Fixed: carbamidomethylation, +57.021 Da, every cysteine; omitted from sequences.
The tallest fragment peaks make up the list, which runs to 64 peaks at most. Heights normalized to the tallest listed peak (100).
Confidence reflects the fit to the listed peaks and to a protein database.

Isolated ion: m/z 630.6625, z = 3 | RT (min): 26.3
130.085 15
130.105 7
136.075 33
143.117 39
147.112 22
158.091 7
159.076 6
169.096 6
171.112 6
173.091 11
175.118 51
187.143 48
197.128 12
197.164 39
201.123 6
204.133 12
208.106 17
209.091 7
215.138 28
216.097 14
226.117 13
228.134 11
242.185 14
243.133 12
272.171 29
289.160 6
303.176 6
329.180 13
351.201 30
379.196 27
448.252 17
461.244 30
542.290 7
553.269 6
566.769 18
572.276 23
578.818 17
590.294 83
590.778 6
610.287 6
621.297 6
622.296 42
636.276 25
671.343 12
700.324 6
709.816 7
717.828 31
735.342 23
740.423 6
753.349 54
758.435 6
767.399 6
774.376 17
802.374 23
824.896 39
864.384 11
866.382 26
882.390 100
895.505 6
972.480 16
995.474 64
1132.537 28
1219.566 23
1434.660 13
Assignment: KITINTSHIEYETANR (confidence 99%)
Chemical formula: C81H132N24O28; Backbone bonds with an ion: 11 of 15; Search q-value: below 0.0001; Source protein: Elongation factor Tu, chloroplastic (PTTT1_LOCUS30744, A0A8J9TQC8); Position in protein: 90-105; Observed mass: 1888.966 Da
Explained peaks: 882.390 -> y7, 995.474 -> y8, 753.349 -> y6, 175.118 -> y1, 187.143 -> internal IT-CO, 824.896 -> y14++, 136.075 -> imm(Y), 717.828 -> y12++, 461.244 -> y4, 215.138 -> internal IT, 1132.537 -> y9, 1219.566 -> y10, 572.276 -> y5-H2O, 735.342 -> y6-H2O, 566.769 -> y9++, 774.376 -> y13++, 448.252 -> b8++, 242.185 -> b2, 216.097 -> internal NT, 1434.660 -> y12, 329.180 -> internal TIN, 243.133 -> internal IE, 197.128 -> internal IT-H2O, 864.384 -> y7-H2O, 173.091 -> internal TA, 228.134 -> internal IN, 158.091 -> y1-NH3, 610.287 -> y10++, 758.435 -> b7, 740.423 -> b7-H2O, 289.160 -> y2

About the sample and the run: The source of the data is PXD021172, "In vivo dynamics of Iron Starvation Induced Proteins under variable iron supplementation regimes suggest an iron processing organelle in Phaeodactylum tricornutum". Source species: Phaeodactylum tricornutum. Experimental condition: material: cells. Peptides were generated by digestion with trypsin. Instrument | Q Exactive Plus.